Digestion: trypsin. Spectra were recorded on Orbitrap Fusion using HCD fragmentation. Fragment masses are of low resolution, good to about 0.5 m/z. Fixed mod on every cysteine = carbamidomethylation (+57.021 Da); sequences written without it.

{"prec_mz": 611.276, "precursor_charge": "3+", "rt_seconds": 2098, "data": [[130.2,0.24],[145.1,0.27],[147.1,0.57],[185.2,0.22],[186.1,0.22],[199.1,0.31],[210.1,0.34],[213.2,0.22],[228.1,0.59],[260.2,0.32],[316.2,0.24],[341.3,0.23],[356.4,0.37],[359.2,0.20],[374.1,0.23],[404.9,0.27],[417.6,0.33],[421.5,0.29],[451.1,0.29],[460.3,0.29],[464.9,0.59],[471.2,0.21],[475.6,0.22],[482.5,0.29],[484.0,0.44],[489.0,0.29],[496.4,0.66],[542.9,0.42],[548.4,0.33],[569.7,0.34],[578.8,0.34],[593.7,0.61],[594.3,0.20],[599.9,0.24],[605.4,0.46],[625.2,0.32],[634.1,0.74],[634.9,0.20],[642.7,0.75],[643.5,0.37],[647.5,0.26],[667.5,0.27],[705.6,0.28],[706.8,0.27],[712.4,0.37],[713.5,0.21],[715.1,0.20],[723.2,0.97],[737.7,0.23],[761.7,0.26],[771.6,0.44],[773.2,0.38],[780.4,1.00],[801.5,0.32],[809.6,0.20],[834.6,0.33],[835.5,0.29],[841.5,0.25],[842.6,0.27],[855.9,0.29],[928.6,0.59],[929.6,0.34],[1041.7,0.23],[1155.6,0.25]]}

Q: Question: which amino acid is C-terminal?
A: Lysine, i.e. K.

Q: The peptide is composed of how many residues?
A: Peptide length = 16 residues.

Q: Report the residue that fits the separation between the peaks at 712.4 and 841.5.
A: Gap of 129.1 observed, consistent with residue mass 129.0 for glutamate (E).

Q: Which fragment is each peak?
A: 147.1 [y1 +K], 260.2 [y2 +I], 359.2 [y3 +V], 712.4 [y6 +THD], 841.5 [y7 +E], 421.5 [y7^2], 928.6 [y8 +S], 464.9 [y8^2], 1041.7 [y9 +L], 1155.6 [y10 +N], 578.8 [y10^2], 642.7 [y11^2 +E], 723.2 [y12^2 +C], 482.5 [y12^3], 548.4 [b5], 496.4 [b9^2], 737.7 [b13^2], 130.2 [y1-NH3], 341.3 [y3-H2O], 594.3 [y5-NH3], 145.1 [a2], 605.4 [p-H2O^3], 713.5 [y6+i], 929.6 [y8+i]

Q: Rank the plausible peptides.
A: DGTNCENLSETHDVIK, probability 98%

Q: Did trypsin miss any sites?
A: Missed sites: 0.

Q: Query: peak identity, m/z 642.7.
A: The ion at m/z 642.7 is y11^2, corresponding to the last 11 residues (ENLSETHDVIK), charge 2+.

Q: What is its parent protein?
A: Maltokinase (treS, A0A1S1P8L9), residues 214 to 229.